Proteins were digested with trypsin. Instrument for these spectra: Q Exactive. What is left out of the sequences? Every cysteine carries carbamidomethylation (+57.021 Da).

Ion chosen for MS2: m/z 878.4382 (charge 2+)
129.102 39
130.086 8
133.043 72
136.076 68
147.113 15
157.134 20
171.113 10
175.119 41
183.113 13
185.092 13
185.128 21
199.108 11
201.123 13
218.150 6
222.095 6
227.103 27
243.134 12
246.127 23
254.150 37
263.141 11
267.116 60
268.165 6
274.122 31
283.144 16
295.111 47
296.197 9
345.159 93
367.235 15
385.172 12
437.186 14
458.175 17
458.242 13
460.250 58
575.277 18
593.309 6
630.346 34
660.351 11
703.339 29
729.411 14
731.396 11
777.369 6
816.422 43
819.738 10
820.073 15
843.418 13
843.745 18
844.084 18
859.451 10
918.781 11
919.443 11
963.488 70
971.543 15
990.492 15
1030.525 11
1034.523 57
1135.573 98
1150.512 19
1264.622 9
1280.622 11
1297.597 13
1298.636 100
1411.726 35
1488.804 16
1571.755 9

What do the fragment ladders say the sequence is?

The 2+ precursor ion, m/z 878.4382, has neutral mass 1754.862 Da.

The y series is read from the C-terminus and starts from water plus a proton (19.018):
y1 175.119: +156.101 = R
y? 460.250: +285.131 = a gap that could be E + R, or V + W
y? 575.277: +115.027 = D
y? 703.339: +128.062 = Q
y? 816.422: +113.083 = L/I
y? 963.488: +147.066 = F
y? 1034.523: +71.035 = A
y? 1135.573: +101.050 = T
y? 1298.636: +163.063 = Y
y? 1411.726: +113.090 = L/I
y? 1571.755: +160.029 = C(+57.02)
Mass difference, last y ion to MH+: 184.11 = a gap that could be A + L/I

b series, N-terminal residue first, counted from a proton (1.007):
b2 185.128: +184.121 = a gap that could be A + L/I
b3 345.159: +160.031 = C(+57.02)
b4 458.242: +113.083 = L/I

Reading, N- to C-terminus: <gap 184.121>CLYTAFLQD<gap 285.131>R (unresolved stretches are given as masses). I and L are not distinguished.

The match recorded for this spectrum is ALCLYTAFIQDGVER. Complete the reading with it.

Gap 184.121 -> AL (184.121)
Gap 285.131 -> GVE (285.132)
Total: 1754.866 Da calculated, 1754.862 Da from the precursor.

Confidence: 99%
Annotation:
imm C(cam): 133.04
imm Y: 136.08
a2: 157.13
y1: 175.12
b2: 185.13
int LC-CO: 246.13
int LC: 274.12
b3: 345.16
int CLY: 437.19
b4: 458.24
y4: 460.25
y5: 575.28
y6: 703.34
y13-H2O^2: 777.37
y7: 816.42
y8: 963.49
y9: 1034.52
y10: 1135.57
y11-H2O: 1280.62
y11: 1298.64
y12: 1411.73
y13: 1571.76